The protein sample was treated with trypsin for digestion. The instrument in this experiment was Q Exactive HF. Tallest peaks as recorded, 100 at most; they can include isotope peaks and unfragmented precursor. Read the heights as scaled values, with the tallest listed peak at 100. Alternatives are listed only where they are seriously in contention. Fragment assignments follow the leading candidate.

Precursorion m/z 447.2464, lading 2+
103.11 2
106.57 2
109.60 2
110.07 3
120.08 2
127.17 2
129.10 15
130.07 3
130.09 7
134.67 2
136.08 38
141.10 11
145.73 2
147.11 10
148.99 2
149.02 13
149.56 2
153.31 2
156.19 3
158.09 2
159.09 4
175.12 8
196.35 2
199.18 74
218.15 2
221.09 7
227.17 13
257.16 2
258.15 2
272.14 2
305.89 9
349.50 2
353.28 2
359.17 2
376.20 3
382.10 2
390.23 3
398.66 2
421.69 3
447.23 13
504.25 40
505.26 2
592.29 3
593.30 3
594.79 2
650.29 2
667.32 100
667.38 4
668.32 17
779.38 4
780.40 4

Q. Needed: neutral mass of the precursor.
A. Evaluating 2 × (m/z − 1.00728) gives 892.478 Da.

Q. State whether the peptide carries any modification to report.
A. No modification to report.

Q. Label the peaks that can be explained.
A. 175.12 (y1 +R), 376.20 (y3 +SN), 504.25 (y5 +GA), 667.32 (y6 +Y), 780.40 (y7 +I), 227.17 (b2 +LI), 158.09 (y1-17), 272.14 (y2-17), 359.17 (y3-17), 650.29 (y6-17), 199.18 (a2), 221.09 (int(YG)), 136.08 (imm. Y), 505.26 (y5 13C), 668.32 (y6 13C)

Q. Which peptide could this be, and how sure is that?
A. LIYGASNR, 0.99

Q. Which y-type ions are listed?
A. y1, y3, y5, y6 and y7.

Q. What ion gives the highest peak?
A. You are looking at y6 at m/z 667.32, which corresponds to the last 6 residues (YGASNR), charge 1+.

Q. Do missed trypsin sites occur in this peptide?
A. No missed cleavages.

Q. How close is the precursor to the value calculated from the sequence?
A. m/z (calc) = 447.2456; error = +1.8 ppm.